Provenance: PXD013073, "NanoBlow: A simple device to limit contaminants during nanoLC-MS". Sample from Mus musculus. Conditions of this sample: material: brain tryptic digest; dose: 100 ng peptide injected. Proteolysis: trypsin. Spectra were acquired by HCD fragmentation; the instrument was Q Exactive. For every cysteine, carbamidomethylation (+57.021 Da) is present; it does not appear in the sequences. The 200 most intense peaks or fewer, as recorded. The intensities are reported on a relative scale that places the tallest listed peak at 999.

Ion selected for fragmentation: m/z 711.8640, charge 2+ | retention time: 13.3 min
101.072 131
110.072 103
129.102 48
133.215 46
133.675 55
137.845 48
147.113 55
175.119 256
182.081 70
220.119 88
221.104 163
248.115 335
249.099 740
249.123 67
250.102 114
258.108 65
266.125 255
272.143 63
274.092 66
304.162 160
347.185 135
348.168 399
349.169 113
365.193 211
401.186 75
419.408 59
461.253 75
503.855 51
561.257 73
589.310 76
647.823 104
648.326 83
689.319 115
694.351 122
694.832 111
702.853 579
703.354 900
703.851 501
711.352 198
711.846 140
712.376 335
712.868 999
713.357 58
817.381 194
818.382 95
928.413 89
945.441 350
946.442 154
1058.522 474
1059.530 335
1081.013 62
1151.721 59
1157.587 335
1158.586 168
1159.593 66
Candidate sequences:
1. QHVLQQQQEER - 99%
Modifications: none
Calculated mass: 1421.7011 Da
Mass error: +8.6 ppm
Cleavages seen: 9 of 10
Precursor neutral mass: 1421.713 Da
Fragment ions: 175.119 [y1]; 304.162 [y2]; 561.257 [y4]; 689.319 [y5]; 817.381 [y6]; 945.441 [y7]; 1058.522 [y8]; 1157.587 [y9]; 647.823 [y10++]; 266.125 [b2]; 365.193 [b3]; 928.413 [y7-NH3]; 248.115 [b2-H2O]; 249.099 [b2-NH3]; 347.185 [b3-H2O]; 348.168 [b3-NH3]; 461.253 [b4-NH3]; 589.310 [b5-NH3]; 101.072 [a1]; 702.853 [p-H2O++]; 258.108 [int. QE]; 110.072 [immonium H]; 250.102 [b2-NH3 iso1]; 349.169 [b3-NH3 iso1]; 648.326 [y10++ iso1]; 703.354 [p-H2O++ iso1]; 703.851 [p-H2O++ iso2]; 818.382 [y6 iso1]; 946.442 [y7 iso1]; 1059.530 [y8 iso1]; 1158.586 [y9 iso1]; 1159.593 [y9 iso2]